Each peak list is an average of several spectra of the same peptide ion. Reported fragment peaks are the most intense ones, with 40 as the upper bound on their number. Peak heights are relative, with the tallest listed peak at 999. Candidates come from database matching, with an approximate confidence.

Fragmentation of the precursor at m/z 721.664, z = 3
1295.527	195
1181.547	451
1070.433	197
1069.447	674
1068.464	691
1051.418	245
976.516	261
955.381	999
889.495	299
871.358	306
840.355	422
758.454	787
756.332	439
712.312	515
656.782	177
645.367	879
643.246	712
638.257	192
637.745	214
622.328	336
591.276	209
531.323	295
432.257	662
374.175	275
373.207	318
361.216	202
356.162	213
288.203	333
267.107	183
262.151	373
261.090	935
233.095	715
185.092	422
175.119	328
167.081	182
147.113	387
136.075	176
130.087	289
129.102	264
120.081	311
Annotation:
175.119 → y1 +R
262.151 → y2 +S
361.216 → y3 +V
432.257 → y4 +A
531.323 → y5 +V
645.367 → y6 +N
758.454 → y7 +L
889.495 → y8 +M
976.516 → y9 +S
267.107 → b2 +HE
643.246 → b6
756.332 → b7 +I
871.358 → b8 +D
637.745 → b12²⁺
120.081 → F immonium
638.257 → b12²⁺ M+1
Peptide: HEDGGFIDSDNSMLNVAVSR (99%)
Theoretical neutral mass: 2161.9698 Da; Bond coverage: 13 of 19; Order taken from the database: H1-E2, D3-F6, S9-N11

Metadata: The biological material was derived from Escherichia coli. Acquired with HCD fragmentation.